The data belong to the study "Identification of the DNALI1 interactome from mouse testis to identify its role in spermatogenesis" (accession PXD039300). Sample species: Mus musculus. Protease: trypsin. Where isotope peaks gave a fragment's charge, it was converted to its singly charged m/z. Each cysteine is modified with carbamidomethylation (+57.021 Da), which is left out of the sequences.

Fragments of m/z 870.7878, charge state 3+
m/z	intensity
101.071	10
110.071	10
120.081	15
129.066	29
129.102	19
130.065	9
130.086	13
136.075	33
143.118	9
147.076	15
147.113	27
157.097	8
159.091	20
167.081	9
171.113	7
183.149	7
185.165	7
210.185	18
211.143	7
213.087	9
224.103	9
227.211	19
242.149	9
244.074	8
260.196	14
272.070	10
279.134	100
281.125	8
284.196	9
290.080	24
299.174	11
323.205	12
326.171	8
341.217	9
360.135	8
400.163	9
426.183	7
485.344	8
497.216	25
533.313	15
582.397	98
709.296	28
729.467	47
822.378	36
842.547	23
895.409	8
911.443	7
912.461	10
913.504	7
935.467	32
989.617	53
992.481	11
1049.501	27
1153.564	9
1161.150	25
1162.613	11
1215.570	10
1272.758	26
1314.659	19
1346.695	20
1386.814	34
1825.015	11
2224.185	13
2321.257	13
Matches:
1. ECPPCAAPDLLGGPSVFIFPPKIK (90%)
Formula: C121H188N28O32S2; Theoretical neutral mass: 2609.3386 Da; Mass error: +1.1 ppm; Bonds covered: 10 of 23; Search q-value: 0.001; Observed mass: 2609.342 Da; Order taken from the database: E1-C2, P3-L11, P14-V16, P21-K22
Peak assignments: y5 582.397 | y8 989.617 | y6 729.467 | y13 1386.814 | y1 147.113 | y11 1272.758 | int. PPCAA 497.216 | y22(2+) 1161.150 | b2 290.080 | y7 842.547 | y1-H2O 129.102 | immonium F 120.081 | y2 260.196 | y22 2321.257 | y1-NH3 130.086 | int. PPK 323.205 | b2-H2O 272.070 | int. PCAA 400.163 | int. LLG 284.196 | int. LLGG 341.217 | int. PDL 326.171 | y4 485.344 | int. PPCA 426.183